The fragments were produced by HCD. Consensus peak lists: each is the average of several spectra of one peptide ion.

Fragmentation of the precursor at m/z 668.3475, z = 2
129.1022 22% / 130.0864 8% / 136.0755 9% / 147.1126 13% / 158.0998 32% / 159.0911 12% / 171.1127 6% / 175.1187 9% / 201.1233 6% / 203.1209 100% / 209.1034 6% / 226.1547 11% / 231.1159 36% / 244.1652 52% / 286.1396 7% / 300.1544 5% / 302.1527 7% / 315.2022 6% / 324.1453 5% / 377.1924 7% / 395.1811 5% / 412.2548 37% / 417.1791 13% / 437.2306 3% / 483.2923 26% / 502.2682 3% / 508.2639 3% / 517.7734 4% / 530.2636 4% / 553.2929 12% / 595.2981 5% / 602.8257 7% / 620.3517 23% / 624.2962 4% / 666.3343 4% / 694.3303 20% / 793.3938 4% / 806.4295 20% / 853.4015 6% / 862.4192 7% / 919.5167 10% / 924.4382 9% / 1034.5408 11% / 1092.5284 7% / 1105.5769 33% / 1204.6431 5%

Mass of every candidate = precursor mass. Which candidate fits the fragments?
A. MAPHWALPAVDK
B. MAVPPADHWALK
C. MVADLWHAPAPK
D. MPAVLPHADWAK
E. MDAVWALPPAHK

MVADLWHAPAPK, option C. How many b and y ions match? 5 for A, 7 for B, 22 for C, 4 for D and 6 for E.

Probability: 99%
Fragment assignments:
mz,ion
129.1022,y1-H2O
130.0864,y1-NH3
147.1126,y1
159.0911,imm. W
171.1127,int VA
203.1209,a2
209.1034,int HA
226.1547,y2-H2O
231.1159,b2
244.1652,y2
286.1396,int VAD
300.1544,int ADL
302.1527,b3
315.2022,y3
324.1453,int WH
377.1924,int HAPA
395.1811,int WHA
412.2548,y4
417.1791,b4
437.2306,int LWH
483.2923,y5
502.2682,a5
508.2639,int LWHA
517.7734,y9++
530.2636,b5
553.2929,y10++
595.2981,b11++
602.8257,y11++
620.3517,y6
806.4295,y7
853.4015,b7
919.5167,y8
924.4382,b8
1034.5408,y9
1092.5284,b10
1105.5769,y10
1204.6431,y11